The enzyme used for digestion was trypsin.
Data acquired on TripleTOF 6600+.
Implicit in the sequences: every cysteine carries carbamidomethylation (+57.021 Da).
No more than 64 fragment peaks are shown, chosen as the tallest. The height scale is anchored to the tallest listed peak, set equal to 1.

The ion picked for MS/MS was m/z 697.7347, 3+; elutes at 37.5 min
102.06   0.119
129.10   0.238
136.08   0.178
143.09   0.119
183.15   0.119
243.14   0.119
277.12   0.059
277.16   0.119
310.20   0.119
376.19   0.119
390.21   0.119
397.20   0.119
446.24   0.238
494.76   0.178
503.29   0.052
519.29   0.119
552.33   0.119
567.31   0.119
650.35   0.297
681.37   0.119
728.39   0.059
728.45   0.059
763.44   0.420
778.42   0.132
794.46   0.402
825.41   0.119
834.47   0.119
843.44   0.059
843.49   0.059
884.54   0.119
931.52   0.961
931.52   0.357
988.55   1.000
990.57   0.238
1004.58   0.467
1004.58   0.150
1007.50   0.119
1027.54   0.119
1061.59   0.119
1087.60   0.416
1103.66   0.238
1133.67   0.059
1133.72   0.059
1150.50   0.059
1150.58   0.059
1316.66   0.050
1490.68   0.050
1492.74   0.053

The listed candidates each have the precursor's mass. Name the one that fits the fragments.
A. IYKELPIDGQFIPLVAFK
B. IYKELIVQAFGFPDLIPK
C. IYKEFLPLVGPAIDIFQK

Choice C, IYKEFLPLVGPAIDIFQK. Counting the matched b and y ions gives 1 for A, 1 for B and 12 for C.

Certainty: 99%
Fragment matches: 650.35 is y5, 763.44 is y6, 834.47 is y7, 931.52 is y8, 988.55 is y9, 1087.60 is y10, 277.16 is b2, 681.37 is b5, 794.46 is b6, 1004.58 is b8, 1103.66 is b9, 552.33 is b9(2+), 277.12 is internal EF, 136.08 is Y immonium